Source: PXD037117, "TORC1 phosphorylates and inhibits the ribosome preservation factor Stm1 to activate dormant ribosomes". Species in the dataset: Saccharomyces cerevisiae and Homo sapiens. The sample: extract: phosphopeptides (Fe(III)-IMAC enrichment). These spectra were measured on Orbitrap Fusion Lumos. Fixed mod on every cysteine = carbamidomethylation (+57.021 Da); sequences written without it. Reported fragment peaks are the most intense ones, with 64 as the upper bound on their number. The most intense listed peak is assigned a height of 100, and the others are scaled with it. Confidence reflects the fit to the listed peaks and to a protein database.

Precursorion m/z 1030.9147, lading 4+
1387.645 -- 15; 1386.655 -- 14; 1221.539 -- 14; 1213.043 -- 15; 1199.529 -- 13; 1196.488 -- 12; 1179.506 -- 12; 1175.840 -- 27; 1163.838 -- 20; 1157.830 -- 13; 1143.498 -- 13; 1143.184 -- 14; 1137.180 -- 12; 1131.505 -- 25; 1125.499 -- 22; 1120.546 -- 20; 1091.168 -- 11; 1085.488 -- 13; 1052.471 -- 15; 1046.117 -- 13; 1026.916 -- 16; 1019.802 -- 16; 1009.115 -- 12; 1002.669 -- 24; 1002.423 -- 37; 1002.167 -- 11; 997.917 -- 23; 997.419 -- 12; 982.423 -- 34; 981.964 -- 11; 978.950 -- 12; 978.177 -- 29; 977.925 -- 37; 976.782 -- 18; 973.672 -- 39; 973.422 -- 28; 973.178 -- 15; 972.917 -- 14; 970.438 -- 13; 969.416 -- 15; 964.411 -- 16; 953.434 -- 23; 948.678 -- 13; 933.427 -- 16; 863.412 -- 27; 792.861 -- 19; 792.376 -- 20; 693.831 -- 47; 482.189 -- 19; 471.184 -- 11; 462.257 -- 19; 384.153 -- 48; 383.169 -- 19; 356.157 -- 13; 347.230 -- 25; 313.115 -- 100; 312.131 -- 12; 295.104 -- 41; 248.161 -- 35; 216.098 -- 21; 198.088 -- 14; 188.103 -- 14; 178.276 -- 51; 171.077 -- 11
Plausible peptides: no reliable match
Observed mass: 4119.630 Da